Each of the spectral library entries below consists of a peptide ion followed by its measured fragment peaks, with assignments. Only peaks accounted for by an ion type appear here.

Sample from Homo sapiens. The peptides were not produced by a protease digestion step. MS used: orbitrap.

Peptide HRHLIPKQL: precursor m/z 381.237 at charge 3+
110.071 48 imm(H)
112.087 4 imm(R-NH3)
132.102 23 y1
223.156 4 int HL-CO
226.155 87 int PK
242.150 23 y2-H2O
243.134 18 y2-NH3
251.151 5 int HL
260.161 7 y2
277.141 14 b2-NH3
294.167 28 b2
354.213 10 int PKQ
377.726 5 b6 2+
388.255 7 y3
403.232 27 a3
413.217 4 b3-H2O
414.199 11 b3-NH3
431.226 87 b3
468.281 4 y4-NH3
485.308 11 y4
516.315 71 a4
527.283 6 b4-NH3
544.310 100 b4
629.399 86 a5
640.369 4 b5-NH3
657.394 95 b5
992.587 14 b8-H2O
1010.599 11 b8
Confidence in the match: 0.99

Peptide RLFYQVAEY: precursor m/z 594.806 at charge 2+
120.081 37 imm(F)
136.076 100 imm(Y)
182.081 45 y1
253.167 3 b2-NH3
293.114 25 y2-H2O
300.156 3 int VAE
354.696 4 b5 2+
417.261 15 b3
552.330 7 a4
580.324 29 b4
680.387 21 a5
691.356 8 b5-NH3
708.383 69 b5
779.456 62 a6
807.451 25 b6
850.492 33 a7
878.490 21 b7
979.537 38 a8
1007.533 17 b8
Confidence in the match: 0.99